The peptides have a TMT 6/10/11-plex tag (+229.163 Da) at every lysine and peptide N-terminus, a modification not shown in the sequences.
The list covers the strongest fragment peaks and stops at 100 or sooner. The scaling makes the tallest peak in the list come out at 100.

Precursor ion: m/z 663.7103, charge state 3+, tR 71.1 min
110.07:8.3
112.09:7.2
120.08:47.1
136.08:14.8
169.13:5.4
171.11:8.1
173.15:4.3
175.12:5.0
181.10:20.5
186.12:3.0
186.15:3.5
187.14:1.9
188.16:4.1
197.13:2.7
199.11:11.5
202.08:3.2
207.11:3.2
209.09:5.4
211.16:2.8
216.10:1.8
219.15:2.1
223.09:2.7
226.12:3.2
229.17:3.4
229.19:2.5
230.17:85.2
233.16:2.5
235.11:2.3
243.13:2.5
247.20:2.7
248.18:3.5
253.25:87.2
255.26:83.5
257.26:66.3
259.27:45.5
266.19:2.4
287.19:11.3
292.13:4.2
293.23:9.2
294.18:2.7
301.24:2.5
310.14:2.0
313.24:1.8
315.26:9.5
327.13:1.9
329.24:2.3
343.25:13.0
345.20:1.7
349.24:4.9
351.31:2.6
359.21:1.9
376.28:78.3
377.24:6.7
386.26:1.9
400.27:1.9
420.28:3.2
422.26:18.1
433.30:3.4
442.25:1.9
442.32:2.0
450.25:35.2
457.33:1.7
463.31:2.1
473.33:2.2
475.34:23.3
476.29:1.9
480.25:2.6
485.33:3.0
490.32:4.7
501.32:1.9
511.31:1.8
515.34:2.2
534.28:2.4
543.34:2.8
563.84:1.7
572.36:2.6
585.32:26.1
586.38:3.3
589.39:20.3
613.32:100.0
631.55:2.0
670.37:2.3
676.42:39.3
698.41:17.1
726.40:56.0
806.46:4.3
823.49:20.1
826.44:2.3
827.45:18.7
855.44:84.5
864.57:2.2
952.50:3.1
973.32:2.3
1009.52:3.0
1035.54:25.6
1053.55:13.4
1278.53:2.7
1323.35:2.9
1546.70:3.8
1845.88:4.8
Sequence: GYYIEPTIFSNVK
ID confidence: very strong, 99%
Modifications: only the fixed ones; Chemical formula: C89[13C]8H147N17[15N]2O25; Error: +3.3 ppm; Explained intensity: 61%; Cleavages seen: 12 of 12; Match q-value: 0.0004; Precursor neutral mass: 1988.109 Da; Residues whose order the peaks leave open: none
Peak annotations: 120.08 F immonium; 136.08 Y immonium; 171.11 internal-PT-CO; 181.10 internal-PT-H2O; 199.11 internal-PT; 202.08 internal-SN; 207.11 internal-FS-CO; 230.17 intact tag; 235.11 internal-FS; 243.13 internal-IE; 287.19 b1; 327.13 internal-YY; 376.28 y1; 422.26 a2; 450.25 b2; 457.33 y2-H2O; 475.34 y2; 572.36 y3-NH3; 585.32 a3; 589.39 y3; 613.32 b3; 676.42 y4; 698.41 a4; 726.40 b4; 806.46 y5-NH3; 823.49 y5; 827.45 a5; 855.44 b5; 952.50 b6; 1035.54 b7-H2O; 1053.55 b7

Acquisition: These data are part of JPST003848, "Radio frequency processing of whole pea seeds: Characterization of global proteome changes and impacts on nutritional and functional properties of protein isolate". The material is from Lathyrus oleraceus subsp. oleraceus. Sample conditions: material: seed protein isolate. enzyme=trypsin. Analysis was carried out on Q Exactive.